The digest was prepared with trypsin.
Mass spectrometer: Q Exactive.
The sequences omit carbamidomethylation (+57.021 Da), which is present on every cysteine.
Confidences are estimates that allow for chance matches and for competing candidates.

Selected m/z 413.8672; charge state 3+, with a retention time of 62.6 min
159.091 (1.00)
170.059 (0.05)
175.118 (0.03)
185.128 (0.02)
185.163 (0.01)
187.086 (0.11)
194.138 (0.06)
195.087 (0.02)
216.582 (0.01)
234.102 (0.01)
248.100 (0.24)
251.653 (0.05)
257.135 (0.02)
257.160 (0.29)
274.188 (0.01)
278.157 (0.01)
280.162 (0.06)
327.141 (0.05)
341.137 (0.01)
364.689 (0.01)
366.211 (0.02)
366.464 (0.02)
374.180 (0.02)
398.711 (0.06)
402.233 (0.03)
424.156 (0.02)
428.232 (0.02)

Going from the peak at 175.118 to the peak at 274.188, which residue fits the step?
The gap equals 99.070 and corresponds to valine (V), which has a residue mass of 99.068.

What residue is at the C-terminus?
Arginine, written R.

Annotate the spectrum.
175.118 y1 +R, 274.188 y2 +V, 194.138 y3 2+ +I, 251.653 y4 2+ +D, 280.162 y5 2+ +G, 195.087 b2 +HG, 424.156 b4 +DN, 248.100 b5 2+ +A, 341.137 b6 2+ +W, 257.160 y2-NH3, 364.689 y6-NH3 2+, 159.091 immonium W

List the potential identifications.
* HGDNAWGDIVR (0.99)

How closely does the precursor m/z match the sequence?
Calculation gives m/z 413.8670, hence an error of +0.4 ppm.